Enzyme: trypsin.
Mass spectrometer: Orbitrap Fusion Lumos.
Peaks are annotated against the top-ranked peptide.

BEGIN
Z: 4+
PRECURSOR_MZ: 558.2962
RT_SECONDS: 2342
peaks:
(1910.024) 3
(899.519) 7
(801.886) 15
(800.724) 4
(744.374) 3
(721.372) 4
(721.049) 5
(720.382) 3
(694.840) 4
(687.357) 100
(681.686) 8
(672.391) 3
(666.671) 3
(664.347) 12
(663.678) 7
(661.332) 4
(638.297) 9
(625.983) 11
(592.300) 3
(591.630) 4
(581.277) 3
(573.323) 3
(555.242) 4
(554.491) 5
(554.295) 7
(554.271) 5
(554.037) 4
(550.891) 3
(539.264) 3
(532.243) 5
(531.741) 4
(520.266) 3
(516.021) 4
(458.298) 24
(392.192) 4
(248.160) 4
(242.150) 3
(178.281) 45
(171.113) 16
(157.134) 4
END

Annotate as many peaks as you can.
248.160 -> y2 +TK | 458.298 -> y4 +PL | 573.323 -> y5 +D | 672.391 -> y6 +V | 899.519 -> y8 +NL | 592.300 -> y15^3+ | 625.983 -> y16^3+ +T | 663.678 -> y17^3+ +L | 687.357 -> y18^3+ +A | 720.382 -> y19^3+ +V | 171.113 -> b2 +AV | 242.150 -> b3 +A | 520.266 -> b14^3+ | 591.630 -> b16^3+ +VD | 539.264 -> b10-H2O^2+ | 554.037 -> precursor-NH3^4+

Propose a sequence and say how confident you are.
AVALTHSHYDHVNLVDPLTK (very strong, 99%)

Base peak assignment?
The signal at m/z 687.357 corresponds to y18^3+, namely the last 18 residues (ALTHSHYDHVNLVDPLTK), charge 3+.